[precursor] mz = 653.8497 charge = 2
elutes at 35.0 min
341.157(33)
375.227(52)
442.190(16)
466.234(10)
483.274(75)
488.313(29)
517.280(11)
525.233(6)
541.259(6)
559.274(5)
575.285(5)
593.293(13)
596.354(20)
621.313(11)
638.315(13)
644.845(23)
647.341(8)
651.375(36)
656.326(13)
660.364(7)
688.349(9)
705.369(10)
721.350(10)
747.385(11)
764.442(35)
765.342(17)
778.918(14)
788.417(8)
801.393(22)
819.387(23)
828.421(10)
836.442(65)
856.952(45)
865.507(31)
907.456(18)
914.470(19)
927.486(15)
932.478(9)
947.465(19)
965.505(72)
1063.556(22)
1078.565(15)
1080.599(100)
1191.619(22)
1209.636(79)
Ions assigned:
m/z 1080.599: y9
m/z 1209.636: y10
m/z 375.227: y3
m/z 651.375: y5
m/z 764.442: y6
m/z 865.507: y7
m/z 488.313: y4
m/z 819.387: b7
m/z 644.845: precursor-H2O(2+)
m/z 1063.556: y9-NH3
m/z 801.393: b7-H2O
m/z 1191.619: y10-H2O
m/z 914.470: b8-H2O
m/z 442.190: b4
m/z 638.315: b6-H2O
m/z 656.326: b6
m/z 932.478: b8
m/z 525.233: b5-H2O
Proposed sequence: PENTTLYILDK, probability 0.99
Monoisotopic mass: 1305.6816 Da
Precursor error: +2.5 ppm
Share of listed intensity explained: 50%
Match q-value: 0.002
Specificity: one end was not made by the enzyme

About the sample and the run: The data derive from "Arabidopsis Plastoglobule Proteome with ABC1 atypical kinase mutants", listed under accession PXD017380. The analysed material came from Arabidopsis thaliana. Recorded for this sample: strain: Col-0; time: 2.5 weeks growth; medium: soil, 16 hour photoperiod. Enzymatic digestion was performed using trypsin. Which instrument? Q Exactive.